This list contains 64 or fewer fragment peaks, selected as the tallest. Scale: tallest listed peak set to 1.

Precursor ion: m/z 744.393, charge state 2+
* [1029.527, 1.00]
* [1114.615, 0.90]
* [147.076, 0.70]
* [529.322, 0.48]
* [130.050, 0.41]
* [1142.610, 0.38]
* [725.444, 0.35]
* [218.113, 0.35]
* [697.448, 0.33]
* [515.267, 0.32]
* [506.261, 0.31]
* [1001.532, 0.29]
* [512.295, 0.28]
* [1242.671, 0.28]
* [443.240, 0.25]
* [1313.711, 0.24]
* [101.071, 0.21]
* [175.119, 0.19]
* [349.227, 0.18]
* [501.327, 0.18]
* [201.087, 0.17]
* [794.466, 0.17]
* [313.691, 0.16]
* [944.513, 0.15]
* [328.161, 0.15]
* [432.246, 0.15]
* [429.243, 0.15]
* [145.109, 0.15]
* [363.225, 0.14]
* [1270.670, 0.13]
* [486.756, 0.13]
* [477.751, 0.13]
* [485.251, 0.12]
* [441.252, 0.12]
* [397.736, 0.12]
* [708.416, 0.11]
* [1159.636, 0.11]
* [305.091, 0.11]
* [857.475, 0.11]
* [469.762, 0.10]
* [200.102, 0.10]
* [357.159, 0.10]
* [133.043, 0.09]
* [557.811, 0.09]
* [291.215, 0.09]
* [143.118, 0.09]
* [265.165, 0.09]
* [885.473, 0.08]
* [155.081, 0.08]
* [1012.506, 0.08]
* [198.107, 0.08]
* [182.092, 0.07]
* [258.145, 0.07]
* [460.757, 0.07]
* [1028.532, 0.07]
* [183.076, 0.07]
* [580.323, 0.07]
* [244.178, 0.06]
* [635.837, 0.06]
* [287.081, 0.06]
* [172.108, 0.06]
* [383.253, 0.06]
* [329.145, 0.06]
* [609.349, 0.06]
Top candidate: [iTRAQ4plex]-RVEPVC[Carbamidomethyl]SGLQAQ [high]
PTMs: an iTRAQ 4-plex tag on the N-terminus and carbamidomethylation on C6 | Formula: C59[13C]3H106N19[15N]O20S | Matched intensity: 74% | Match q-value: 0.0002 | Protein: MICOS complex subunit Mic25 (Chchd6, Q91VN4) | Organism: Mus musculus | Precursor neutral mass: 1486.771 Da | Cleavage: one end was not made by the enzyme
Fragment assignments: 147.076 (y1+), 218.113 (y2+), 529.322 (b3+), 725.444 (b5+), 885.473 (b6+), 443.240 (b6++), 486.756 (b7++), 1029.527 (b8+), 515.267 (b8++), 1142.610 (b9+), 1270.670 (b10+), 635.837 (b10++), 130.050 (y1-NH3+), 200.102 (y2-H2O+), 201.087 (y2-NH3+), 328.161 (y3-H2O+), 329.145 (y3-NH3+), 383.253 (b2-NH3+), 512.295 (b3-NH3+), 609.349 (b4-NH3+), 708.416 (b5-NH3+), 477.751 (b7-H2O++), 1012.506 (b8-NH3+), 506.261 (b8-H2O++), 501.327 (a3+), 697.448 (a5+), 857.475 (a6+), 1001.532 (a8+), 1114.615 (a9+), 1242.671 (a10+), 258.145 (internal SGL), 287.081 (internal C[Carbamidomethyl]SG-H2O), 305.091 (internal C[Carbamidomethyl]SG), 357.159 (internal PVC[Carbamidomethyl]), 101.071 (imm(Q)), 133.043 (imm(C(cam))), 145.109 (cleaved tag)

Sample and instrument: The specimen is from Mus musculus. Experimental condition: material: sperm; itraq mix: Cmtm4 knockout and wild type. Peptides were produced with trypsin as the protease. The spectra were recorded on Q Exactive.